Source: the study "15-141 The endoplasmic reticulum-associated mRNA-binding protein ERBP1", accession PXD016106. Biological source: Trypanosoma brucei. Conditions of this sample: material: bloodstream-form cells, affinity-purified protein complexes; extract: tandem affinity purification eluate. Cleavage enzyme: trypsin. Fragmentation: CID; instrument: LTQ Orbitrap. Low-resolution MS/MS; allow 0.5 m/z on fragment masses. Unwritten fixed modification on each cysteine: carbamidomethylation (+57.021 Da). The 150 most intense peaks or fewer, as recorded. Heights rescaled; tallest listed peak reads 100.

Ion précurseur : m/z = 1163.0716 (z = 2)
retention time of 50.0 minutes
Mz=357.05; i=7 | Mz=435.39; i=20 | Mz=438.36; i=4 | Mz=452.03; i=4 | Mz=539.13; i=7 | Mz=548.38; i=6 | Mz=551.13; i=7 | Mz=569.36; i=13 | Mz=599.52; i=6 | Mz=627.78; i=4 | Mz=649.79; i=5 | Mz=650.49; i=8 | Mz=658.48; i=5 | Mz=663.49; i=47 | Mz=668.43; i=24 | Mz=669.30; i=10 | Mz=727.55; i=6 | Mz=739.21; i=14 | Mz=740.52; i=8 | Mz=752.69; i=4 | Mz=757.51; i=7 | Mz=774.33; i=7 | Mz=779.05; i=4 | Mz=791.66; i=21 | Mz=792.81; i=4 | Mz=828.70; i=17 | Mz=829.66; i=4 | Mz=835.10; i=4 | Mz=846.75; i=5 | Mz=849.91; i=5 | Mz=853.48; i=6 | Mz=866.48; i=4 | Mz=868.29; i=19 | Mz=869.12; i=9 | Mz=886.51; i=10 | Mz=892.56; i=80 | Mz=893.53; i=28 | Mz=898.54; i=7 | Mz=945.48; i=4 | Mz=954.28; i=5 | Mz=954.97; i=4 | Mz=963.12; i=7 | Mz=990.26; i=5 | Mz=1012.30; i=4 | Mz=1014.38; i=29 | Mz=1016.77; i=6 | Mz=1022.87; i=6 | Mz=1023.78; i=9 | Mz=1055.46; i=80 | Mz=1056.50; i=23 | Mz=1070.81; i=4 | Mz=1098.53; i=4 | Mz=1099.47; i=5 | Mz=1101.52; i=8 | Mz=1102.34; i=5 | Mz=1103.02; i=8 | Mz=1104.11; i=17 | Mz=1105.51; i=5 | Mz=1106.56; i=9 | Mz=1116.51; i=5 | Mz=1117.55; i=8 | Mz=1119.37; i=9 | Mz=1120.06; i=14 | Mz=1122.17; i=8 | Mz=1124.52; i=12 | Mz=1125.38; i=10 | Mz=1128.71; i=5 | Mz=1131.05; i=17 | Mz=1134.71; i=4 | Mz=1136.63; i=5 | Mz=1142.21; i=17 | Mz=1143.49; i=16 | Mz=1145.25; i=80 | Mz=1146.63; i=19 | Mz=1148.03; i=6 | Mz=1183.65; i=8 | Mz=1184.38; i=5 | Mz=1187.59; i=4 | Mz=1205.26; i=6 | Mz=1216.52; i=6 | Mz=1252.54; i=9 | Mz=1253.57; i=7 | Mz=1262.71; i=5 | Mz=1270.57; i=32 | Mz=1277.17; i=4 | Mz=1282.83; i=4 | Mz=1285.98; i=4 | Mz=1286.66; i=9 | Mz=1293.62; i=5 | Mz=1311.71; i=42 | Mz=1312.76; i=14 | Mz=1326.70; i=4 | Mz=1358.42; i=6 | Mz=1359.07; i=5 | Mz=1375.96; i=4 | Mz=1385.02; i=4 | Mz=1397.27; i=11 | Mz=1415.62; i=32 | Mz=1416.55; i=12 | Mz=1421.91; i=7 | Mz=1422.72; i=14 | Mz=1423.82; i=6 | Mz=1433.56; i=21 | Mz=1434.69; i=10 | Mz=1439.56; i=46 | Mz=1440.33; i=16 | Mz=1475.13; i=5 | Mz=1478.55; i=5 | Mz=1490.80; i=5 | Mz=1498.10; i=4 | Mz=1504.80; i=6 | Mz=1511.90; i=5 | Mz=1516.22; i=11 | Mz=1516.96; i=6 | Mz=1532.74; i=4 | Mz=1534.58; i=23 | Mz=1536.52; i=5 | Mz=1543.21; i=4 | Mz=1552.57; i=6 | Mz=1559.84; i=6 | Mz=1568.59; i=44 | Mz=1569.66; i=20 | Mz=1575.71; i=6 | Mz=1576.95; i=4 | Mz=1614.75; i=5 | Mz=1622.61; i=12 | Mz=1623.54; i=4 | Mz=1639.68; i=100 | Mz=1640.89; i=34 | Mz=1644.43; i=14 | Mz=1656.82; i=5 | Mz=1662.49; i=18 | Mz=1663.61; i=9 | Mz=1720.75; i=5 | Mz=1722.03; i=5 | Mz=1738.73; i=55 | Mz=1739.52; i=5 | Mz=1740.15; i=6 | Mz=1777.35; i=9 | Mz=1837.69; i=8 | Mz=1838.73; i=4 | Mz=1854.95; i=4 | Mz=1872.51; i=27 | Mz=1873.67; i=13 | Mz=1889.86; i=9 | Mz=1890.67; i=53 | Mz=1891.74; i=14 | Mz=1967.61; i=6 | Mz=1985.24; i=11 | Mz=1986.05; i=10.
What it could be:
  ESLASVVAEQQQYTQDIIM(+15.99)R: 0.99
Calculated mass: 2324.1318 Da; Error: -1.4 ppm; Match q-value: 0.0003; From protein: Uncharacterized protein (Tb10.61.3130, Q388M0)
Interpreted peaks:
mz,ion
435.39,y(3)
548.38,y(4)
569.36,b(6)-H2O
663.49,y(5)
668.43,b(7)-H2O
669.30,b(7)-H2O 13C
739.21,b(8)-H2O
757.51,b(8)
774.33,y(6)-NH3
868.29,b(9)-H2O
869.12,b(9)-H2O 13C
886.51,b(9)
892.56,y(7)
893.53,y(7) 13C
1014.38,b(10)
1055.46,y(8)
1056.50,y(8) 13C
1124.52,b(11)-H2O
1125.38,b(11)-H2O 13C
1183.65,y(9)
1252.54,b(12)-H2O
1270.57,b(12)
1293.62,y(10)-H2O
1311.71,y(10)
1312.76,y(10) 13C
1415.62,b(13)-H2O
1433.56,b(13)
1434.69,b(13) 13C
1439.56,y(11)
1534.58,b(14)
1568.59,y(12)
1569.66,y(12) 13C
1622.61,y(13)-NH3
1623.54,y(13)-NH3 13C
1639.68,y(13)
1662.49,b(15)
1663.61,b(15) 13C
1720.75,y(14)-H2O
1738.73,y(14)
1837.69,y(15)
1838.73,y(15) 13C
1890.67,b(17)
1891.74,b(17) 13C